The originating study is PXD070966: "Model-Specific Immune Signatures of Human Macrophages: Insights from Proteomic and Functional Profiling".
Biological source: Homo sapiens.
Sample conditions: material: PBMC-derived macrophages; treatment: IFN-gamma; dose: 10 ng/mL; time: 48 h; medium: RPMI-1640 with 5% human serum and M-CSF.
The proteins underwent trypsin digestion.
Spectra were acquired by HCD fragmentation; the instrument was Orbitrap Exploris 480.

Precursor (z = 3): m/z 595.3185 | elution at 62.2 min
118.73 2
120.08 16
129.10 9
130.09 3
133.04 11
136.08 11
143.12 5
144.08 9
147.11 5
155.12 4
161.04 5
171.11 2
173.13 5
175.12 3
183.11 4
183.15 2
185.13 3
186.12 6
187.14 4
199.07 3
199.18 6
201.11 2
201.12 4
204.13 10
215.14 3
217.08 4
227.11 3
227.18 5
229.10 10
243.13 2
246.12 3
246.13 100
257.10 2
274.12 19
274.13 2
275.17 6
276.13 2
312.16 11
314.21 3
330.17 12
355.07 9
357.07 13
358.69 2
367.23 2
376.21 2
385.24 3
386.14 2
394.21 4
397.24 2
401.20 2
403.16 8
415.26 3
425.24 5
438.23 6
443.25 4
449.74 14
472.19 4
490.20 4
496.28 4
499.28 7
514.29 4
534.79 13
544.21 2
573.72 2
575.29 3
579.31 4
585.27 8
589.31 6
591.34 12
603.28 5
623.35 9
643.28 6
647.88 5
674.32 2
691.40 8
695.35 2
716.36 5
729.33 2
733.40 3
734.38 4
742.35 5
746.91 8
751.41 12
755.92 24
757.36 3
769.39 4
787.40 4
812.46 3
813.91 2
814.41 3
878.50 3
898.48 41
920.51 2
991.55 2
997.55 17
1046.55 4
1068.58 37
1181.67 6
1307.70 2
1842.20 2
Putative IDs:
#1 C(+57.02)IESLIAVFQK(+57.02)YAGK [good]
Modified residues: carbamidomethylation on C1 and carbamidomethylation on K11
Elemental formula: C81H130N20O23S
Precursor mass error: -0.1 ppm
Matched intensity: 78%
Bonds covered: 14 of 14
Organism: Homo sapiens
Residues whose order the peaks leave open: none
Interpreted peaks:
- 120.08: Imm-F
- 129.10: y1-H2O
- 130.09: y1-NH3
- 133.04: a1
- 136.08: Imm-Y
- 143.12: int(AV-CO)
- 147.11: y1
- 171.11: int(AV)
- 173.13: int(SL-CO)
- 183.11: int(SL-H2O)
- 185.13: int(IA)
- 186.12: y2-H2O
- 199.07: int(ES-H2O)
- 199.18: int(LI-CO)
- 201.12: int(SL)
- 204.13: y2
- 215.14: int(IE-CO)
- 217.08: int(ES)
- 227.18: int(LI)
- 243.13: int(IE)
- 246.13: a2
- 274.12: b2
- 275.17: y3
- 276.13: int(FQ)
- 312.16: int(IES-H2O)
- 314.21: int(SLI)
- 330.17: int(IES)
- 376.21: y6²⁺
- 385.24: int(SLIA)
- 403.16: b3
- 438.23: y4
- 443.25: int(IESL)
- 449.74: y7²⁺
- 472.19: b4-H2O
- 490.20: b4
- 499.28: y8²⁺
- 534.79: y9²⁺
- 575.29: a5
- 585.27: b5-H2O
- 589.31: p-H2O³⁺
- 591.34: y10²⁺
- 603.28: b5
- 623.35: y5
- 647.88: y11²⁺
- 691.40: y12²⁺
- 716.36: b6
- 734.38: y6-NH3
- 746.91: y13-H2O²⁺
- 751.41: y6
- 755.92: y13²⁺
- 769.39: b7-H2O
- 787.40: b7
- 812.46: y14²⁺
- 898.48: y7
- 997.55: y8
- 1068.58: y9
- 1181.67: y10